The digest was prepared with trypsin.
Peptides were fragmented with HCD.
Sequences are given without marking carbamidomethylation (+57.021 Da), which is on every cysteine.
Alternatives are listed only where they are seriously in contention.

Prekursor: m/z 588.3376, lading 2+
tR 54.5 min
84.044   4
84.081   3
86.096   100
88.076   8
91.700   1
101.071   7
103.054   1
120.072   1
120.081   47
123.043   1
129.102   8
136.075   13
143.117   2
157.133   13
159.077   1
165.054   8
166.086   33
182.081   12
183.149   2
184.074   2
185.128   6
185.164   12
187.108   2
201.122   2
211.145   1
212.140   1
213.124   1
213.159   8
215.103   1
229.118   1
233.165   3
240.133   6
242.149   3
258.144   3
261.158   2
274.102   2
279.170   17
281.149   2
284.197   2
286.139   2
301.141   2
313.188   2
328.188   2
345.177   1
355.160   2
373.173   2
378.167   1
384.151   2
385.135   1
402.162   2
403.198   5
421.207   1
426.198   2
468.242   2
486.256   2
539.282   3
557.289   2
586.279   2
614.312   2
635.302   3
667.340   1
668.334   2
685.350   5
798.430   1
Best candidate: ALQSADVIVLF
Probability: 99%
Modified residues: none | Chemical formula: C55H90N12O16 | Bond coverage: 7 of 10 | Observed mass: 1174.661 Da | Termini: one end was not made by the enzyme
Peak identities: [(166.086, "y1"), (279.170, "y2"), (185.128, "b2"), (313.188, "b3"), (586.279, "b6"), (685.350, "b7"), (798.430, "b8"), (261.158, "y2-H2O"), (667.340, "b7-H2O"), (157.133, "a2"), (159.077, "SA internal"), (185.164, "VI-CO internal"), (187.108, "DV-CO internal"), (213.159, "VI internal"), (215.103, "DV internal"), (242.149, "LQ internal"), (274.102, "SAD internal"), (286.139, "ADV internal"), (328.188, "DVI internal"), (373.173, "SADV internal"), (402.162, "QSAD internal"), (84.044, "imm. Q-NH3"), (86.096, "imm. L/I"), (101.071, "imm. Q"), (120.081, "imm. F")]